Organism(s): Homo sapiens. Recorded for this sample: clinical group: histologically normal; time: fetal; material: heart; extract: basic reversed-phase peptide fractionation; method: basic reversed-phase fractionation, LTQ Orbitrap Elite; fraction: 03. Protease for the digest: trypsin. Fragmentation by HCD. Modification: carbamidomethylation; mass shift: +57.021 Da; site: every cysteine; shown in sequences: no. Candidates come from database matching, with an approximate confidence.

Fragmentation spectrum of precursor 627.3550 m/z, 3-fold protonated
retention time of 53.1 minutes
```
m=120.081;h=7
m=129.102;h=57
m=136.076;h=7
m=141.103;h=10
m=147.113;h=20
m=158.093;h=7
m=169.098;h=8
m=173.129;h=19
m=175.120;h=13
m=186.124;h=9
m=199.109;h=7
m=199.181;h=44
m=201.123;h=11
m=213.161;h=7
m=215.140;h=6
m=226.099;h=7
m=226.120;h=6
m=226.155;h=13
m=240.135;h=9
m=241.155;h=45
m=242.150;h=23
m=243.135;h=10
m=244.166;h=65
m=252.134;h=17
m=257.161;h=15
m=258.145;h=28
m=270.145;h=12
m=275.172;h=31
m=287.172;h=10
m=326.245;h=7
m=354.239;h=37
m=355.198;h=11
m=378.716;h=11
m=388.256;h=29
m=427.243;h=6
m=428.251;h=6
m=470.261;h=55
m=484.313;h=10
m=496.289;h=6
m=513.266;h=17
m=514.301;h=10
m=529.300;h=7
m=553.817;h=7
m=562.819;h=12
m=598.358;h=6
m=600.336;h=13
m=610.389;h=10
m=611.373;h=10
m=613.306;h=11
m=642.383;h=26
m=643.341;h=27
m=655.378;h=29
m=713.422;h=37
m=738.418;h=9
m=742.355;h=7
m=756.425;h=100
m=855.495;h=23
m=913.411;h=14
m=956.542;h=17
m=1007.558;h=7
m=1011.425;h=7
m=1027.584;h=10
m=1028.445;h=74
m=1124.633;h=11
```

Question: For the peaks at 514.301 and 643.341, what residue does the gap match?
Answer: For a gap of 129.040, the match is glutamate (E), with residue mass 129.043.

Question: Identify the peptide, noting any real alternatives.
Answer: [Carbamyl]-AGTKIELPATVTGKPEPK
Estimated probability: 0.99

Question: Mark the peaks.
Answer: y1-H2O at 129.102; y1 at 147.113; y2-H2O at 226.155; internal VTG-H2O at 240.135; y2 at 244.166; internal PAT-H2O at 252.134; internal VTG at 258.145; internal PAT at 270.145; internal GTK at 287.172; y3-H2O at 355.198; b7++ at 378.716; b8++ at 427.243; y8++ at 428.251; y4 at 470.261; internal KIEL at 484.313; b5-H2O at 496.289; b5 at 514.301; b11-H2O++ at 553.817; b11++ at 562.819; y5 at 598.358; b6 at 643.341; y6 at 655.378; b7-H2O at 738.418; b7 at 756.425; y8 at 855.495; y9 at 956.542; b10-H2O at 1007.558; y10 at 1027.584; b11 at 1124.633

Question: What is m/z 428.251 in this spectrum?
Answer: You are looking at y8++ at m/z 428.251, which corresponds to the last 8 residues (VTGKPEPK), charge 2+.

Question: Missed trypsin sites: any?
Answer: Missed cleavage count: 1; located after K4.